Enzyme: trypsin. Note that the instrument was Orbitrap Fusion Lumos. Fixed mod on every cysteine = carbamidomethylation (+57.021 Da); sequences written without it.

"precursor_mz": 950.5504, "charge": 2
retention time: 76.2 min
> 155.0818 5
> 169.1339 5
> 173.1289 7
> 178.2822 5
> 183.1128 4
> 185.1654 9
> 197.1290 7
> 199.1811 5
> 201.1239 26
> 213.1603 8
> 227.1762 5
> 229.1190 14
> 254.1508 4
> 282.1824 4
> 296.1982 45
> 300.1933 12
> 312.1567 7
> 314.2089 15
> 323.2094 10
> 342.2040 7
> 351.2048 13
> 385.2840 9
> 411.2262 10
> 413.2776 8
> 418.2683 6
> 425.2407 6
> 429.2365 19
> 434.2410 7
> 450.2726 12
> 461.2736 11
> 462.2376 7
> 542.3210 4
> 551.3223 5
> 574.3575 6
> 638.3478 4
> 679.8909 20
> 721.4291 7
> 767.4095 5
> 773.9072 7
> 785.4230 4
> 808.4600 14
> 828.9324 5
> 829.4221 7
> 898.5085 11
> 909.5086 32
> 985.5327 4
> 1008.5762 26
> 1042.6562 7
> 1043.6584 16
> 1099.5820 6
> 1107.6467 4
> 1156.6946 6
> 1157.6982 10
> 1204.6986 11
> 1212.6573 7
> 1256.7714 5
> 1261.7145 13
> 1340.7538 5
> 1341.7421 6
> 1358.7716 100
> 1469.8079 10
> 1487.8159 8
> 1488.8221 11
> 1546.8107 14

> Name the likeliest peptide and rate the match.
ISLVEPGPVVTSFISNLK
Confidence: high, 99%

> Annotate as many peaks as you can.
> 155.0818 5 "internal PG"
> 169.1339 5 "internal PV-CO"
> 173.1289 7 "a2"
> 178.2822 5 "?"
> 183.1128 4 "b2-H2O"
> 185.1654 9 "internal LV-CO"
> 197.1290 7 "internal PV"
> 199.1811 5 "?"
> 201.1239 26 "b2"
> 213.1603 8 "internal LV"
> 227.1762 5 "?"
> 229.1190 14 "internal VE"
> 254.1508 4 "internal GPV"
> 282.1824 4 "internal SLV-H2O"
> 296.1982 45 "b3-H2O"
> 300.1933 12 "internal SLV"
> 312.1567 7 "?"
> 314.2089 15 "b3"
> 323.2094 10 "?"
> 342.2040 7 "internal LVE"
> 351.2048 13 "internal PGPV"
> 385.2840 9 "a4"
> 411.2262 10 "?"
> 413.2776 8 "b4"
> 418.2683 6 "?"
> 425.2407 6 "?"
> 429.2365 19 "internal SLVE"
> 434.2410 7 "?"
> 450.2726 12 "internal PGPVV"
> 461.2736 11 "y4"
> 462.2376 7 "internal FISN"
> 542.3210 4 "b5"
> 551.3223 5 "internal PGPVVT"
> 574.3575 6 "y5"
> 638.3478 4 "?"
> 679.8909 20 "y13²⁺"
> 721.4291 7 "y6"
> 767.4095 5 "?"
> 773.9072 7 "?"
> 785.4230 4 "?"
> 808.4600 14 "y7"
> 828.9324 5 "?"
> 829.4221 7 "?"
> 898.5085 11 "?"
> 909.5086 32 "y8"
> 985.5327 4 "?"
> 1008.5762 26 "y9"
> 1042.6562 7 "?"
> 1043.6584 16 "?"
> 1099.5820 6 "?"
> 1107.6467 4 "y10"
> 1156.6946 6 "?"
> 1157.6982 10 "?"
> 1204.6986 11 "y11"
> 1212.6573 7 "?"
> 1256.7714 5 "?"
> 1261.7145 13 "y12"
> 1340.7538 5 "y13-H2O"
> 1341.7421 6 "y13-NH3"
> 1358.7716 100 "y13"
> 1469.8079 10 "y14-H2O"
> 1487.8159 8 "y14"
> 1488.8221 11 "y14 iso1"
> 1546.8107 14 "?"

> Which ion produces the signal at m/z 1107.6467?
The signal at m/z 1107.6467 corresponds to y10, namely the last 10 residues (VVTSFISNLK), charge 1+.

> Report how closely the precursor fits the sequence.
m/z (calc) = 950.5431; error = +7.6 ppm.

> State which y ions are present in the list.
y4, y5, y6, y7, y8, y9, y10, y11, y12, y13 and y14.

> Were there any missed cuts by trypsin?
Missed cleavages: none.